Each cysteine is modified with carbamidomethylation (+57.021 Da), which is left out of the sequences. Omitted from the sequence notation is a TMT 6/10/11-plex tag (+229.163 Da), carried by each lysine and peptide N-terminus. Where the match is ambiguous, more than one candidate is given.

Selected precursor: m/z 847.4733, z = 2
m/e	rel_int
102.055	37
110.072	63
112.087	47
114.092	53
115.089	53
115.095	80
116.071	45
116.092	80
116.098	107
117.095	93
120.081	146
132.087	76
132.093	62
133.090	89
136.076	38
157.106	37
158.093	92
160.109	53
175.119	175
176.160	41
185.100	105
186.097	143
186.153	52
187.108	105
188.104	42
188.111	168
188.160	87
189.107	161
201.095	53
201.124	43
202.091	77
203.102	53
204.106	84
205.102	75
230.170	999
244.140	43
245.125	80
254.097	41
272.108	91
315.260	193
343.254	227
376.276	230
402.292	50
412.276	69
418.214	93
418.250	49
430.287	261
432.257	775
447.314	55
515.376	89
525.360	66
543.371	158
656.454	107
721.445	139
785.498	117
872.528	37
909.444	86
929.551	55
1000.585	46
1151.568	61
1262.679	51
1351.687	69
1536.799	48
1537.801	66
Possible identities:
1) ISILESGAFDGLSR - 0.99
Mods: only the fixed ones; Elemental formula: C72[13C]4H125N18[15N]O24; Error: +4.2 ppm; Explained intensity: 58%; Bonds covered: 10 of 13; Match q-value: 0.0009; Protein's organism: Mus musculus; Residues the ladder does not order: F9-D10, G11-S13
Marked peaks: 175.119 (y1), 432.257 (y4), 909.444 (y9), 1151.568 (y11), 1351.687 (y13), 343.254 (b1), 430.287 (b2), 543.371 (b3), 656.454 (b4), 785.498 (b5), 872.528 (b6), 929.551 (b7), 1000.585 (b8), 1262.679 (b10), 158.093 (y1-17), 244.140 (y2-18), 245.125 (y2-17), 412.276 (b2-18), 525.360 (b3-18), 315.260 (a1), 402.292 (a2), 515.376 (a3), 201.124 (internal-SI), 102.055 (imm E), 112.087 (imm R-17), 120.081 (imm F), 230.170 (cleaved tag)

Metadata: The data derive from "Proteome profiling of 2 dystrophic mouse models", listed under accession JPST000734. The sample material stems from Mus musculus. Sample details: strain: C57BL/6 background; material: tibialis anterior muscle; health: mixed: healthy and Duchenne muscular dystrophy models; time: 80 weeks of age; multiplexed genotypes: wild type, mdx, mdx52 (3 mice each); fraction: IEF fraction 37. The protease here was trypsin. Data were collected with HCD fragmentation on Q Exactive.